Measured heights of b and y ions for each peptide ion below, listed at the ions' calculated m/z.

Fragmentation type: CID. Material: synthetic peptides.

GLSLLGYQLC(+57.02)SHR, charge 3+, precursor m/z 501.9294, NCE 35
Mz:171.11 I:4 annotation:b2
Mz:258.14 I:2 annotation:b3
Mz:371.23 I:2 annotation:b4
Mz:400.70 I:1 annotation:y6++
Mz:482.23 I:3 annotation:y7++
Mz:484.31 I:13 annotation:b5
Mz:510.74 I:32 annotation:y8++
Mz:559.24 I:1 annotation:y4
Mz:567.28 I:32 annotation:y9++
Mz:623.82 I:11 annotation:y10++
Mz:667.34 I:100 annotation:y11++
Mz:672.32 I:1 annotation:y5

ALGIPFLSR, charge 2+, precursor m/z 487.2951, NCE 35
Mz:185.13 I:4 annotation:b2
Mz:242.15 I:7 annotation:b3
Mz:310.18 I:3 annotation:y5++
Mz:355.23 I:47 annotation:b4
Mz:452.29 I:1 annotation:b5
Mz:619.36 I:100 annotation:y5
Mz:789.46 I:15 annotation:y7

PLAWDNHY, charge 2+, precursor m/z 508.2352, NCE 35
Mz:182.08 I:2 annotation:y1
Mz:211.14 I:32 annotation:b2
Mz:282.18 I:18 annotation:b3
Mz:319.14 I:4 annotation:y2
Mz:367.65 I:1 annotation:y5++
Mz:417.70 I:23 annotation:b7++
Mz:433.18 I:24 annotation:y3
Mz:459.71 I:2 annotation:y7++
Mz:468.26 I:5 annotation:b4
Mz:548.21 I:14 annotation:y4
Mz:583.29 I:23 annotation:b5
Mz:697.33 I:2 annotation:b6
Mz:734.29 I:31 annotation:y5
Mz:805.33 I:100 annotation:y6
Mz:834.39 I:6 annotation:b7
Mz:918.41 I:12 annotation:y7

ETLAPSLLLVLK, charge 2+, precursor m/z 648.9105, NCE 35
Mz:260.20 I:2 annotation:y2
Mz:344.18 I:2 annotation:b3
Mz:359.27 I:1 annotation:y3
Mz:415.22 I:9 annotation:b4
Mz:441.80 I:12 annotation:y8++
Mz:472.35 I:3 annotation:y4
Mz:477.32 I:2 annotation:y9++
Mz:533.87 I:1 annotation:y10++
Mz:585.43 I:4 annotation:y5
Mz:698.52 I:1 annotation:y6
Mz:785.55 I:2 annotation:y7
Mz:882.60 I:100 annotation:y8
Mz:953.64 I:9 annotation:y9
Mz:1066.72 I:6 annotation:y10

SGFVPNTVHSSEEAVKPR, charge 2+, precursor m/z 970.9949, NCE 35
Mz:292.13 I:2 annotation:b3
Mz:391.20 I:2 annotation:b4
Mz:400.27 I:8 annotation:y3
Mz:499.34 I:2 annotation:y4
Mz:570.37 I:8 annotation:y5
Mz:670.35 I:2 annotation:y12++
Mz:686.31 I:1 annotation:b13++
Mz:699.41 I:6 annotation:y6
Mz:727.37 I:2 annotation:y13++
Mz:775.90 I:100 annotation:y14++
Mz:802.41 I:3 annotation:b8
Mz:825.43 I:10 annotation:y15++
Mz:828.46 I:3 annotation:y7
Mz:898.97 I:4 annotation:y16++
Mz:915.49 I:8 annotation:y8
Mz:927.48 I:2 annotation:y17++
Mz:939.47 I:8 annotation:b9
Mz:1002.52 I:20 annotation:y9
Mz:1026.50 I:3 annotation:b10
Mz:1139.58 I:45 annotation:y10
Mz:1238.65 I:10 annotation:y11
Mz:1242.57 I:3 annotation:b12
Mz:1339.70 I:5 annotation:y12
Mz:1371.62 I:5 annotation:b13
Mz:1442.65 I:2 annotation:b14
Mz:1453.74 I:3 annotation:y13
Mz:1541.72 I:10 annotation:b15
Mz:1550.79 I:40 annotation:y14
Mz:1669.82 I:7 annotation:b16

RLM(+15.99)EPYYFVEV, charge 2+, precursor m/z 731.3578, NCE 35
Mz:247.13 I:5 annotation:y2
Mz:346.20 I:3 annotation:y3
Mz:485.23 I:1 annotation:b7++
Mz:493.27 I:5 annotation:y4
Mz:546.27 I:3 annotation:b4
Mz:558.76 I:19 annotation:b8++
Mz:608.30 I:50 annotation:b9++
Mz:656.33 I:4 annotation:y5
Mz:672.82 I:100 annotation:b10++
Mz:806.39 I:5 annotation:b6
Mz:916.45 I:1 annotation:y7
Mz:969.45 I:15 annotation:b7
Mz:1116.52 I:14 annotation:b8
Mz:1215.59 I:27 annotation:b9

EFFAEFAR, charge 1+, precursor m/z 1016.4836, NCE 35
Mz:393.22 I:28 annotation:y3
Mz:424.19 I:5 annotation:b3
Mz:495.22 I:10 annotation:b4
Mz:522.27 I:3 annotation:y4
Mz:593.30 I:5 annotation:y5
Mz:624.27 I:11 annotation:b5
Mz:740.37 I:14 annotation:y6
Mz:771.33 I:8 annotation:b6
Mz:842.37 I:6 annotation:b7
Mz:887.44 I:100 annotation:y7